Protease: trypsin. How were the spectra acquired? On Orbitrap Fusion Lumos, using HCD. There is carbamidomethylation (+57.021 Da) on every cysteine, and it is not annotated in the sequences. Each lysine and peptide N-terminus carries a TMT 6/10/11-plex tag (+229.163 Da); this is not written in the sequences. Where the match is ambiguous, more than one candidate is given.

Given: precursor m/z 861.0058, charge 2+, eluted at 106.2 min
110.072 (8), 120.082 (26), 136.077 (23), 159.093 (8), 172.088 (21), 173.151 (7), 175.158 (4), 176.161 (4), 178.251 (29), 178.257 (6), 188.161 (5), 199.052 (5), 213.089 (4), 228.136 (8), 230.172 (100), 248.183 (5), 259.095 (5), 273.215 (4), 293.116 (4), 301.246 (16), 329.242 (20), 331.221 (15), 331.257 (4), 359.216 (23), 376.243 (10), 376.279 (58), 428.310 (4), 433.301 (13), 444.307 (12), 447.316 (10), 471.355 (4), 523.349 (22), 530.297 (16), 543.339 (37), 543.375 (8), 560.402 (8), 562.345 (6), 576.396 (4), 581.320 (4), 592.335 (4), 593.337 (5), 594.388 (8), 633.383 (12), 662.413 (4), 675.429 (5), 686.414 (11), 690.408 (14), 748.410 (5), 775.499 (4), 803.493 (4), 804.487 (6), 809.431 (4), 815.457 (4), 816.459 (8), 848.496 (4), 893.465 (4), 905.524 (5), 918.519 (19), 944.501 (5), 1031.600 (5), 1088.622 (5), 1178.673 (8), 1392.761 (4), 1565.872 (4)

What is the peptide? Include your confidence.
VVDFIGIDAEGK
Confidence in the match: very high, 99%

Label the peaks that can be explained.
y1 at 376.279, y2 at 433.301, y3 at 562.345, y4 at 633.383, y5 at 748.410, y7 at 918.519, y8 at 1031.600, y9 at 1178.673, y11 at 1392.761, b1 at 329.242, b2 at 428.310, b3 at 543.339, b4 at 690.408, b5 at 803.493, b8 at 1088.622, a1 at 301.246, a4 at 662.413, a5 at 775.499, immonium F at 120.082, tag ion at 230.172

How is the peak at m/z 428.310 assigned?
m/z: 428.310 | Ion: b2 | Description: the first 2 residues (VV), charge 1+

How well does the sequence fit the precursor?
The m/z calculates to 860.9979, so the error is +9.2 ppm.

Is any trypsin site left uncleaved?
None present.

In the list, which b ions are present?
b1, b2, b3, b4, b5 and b8.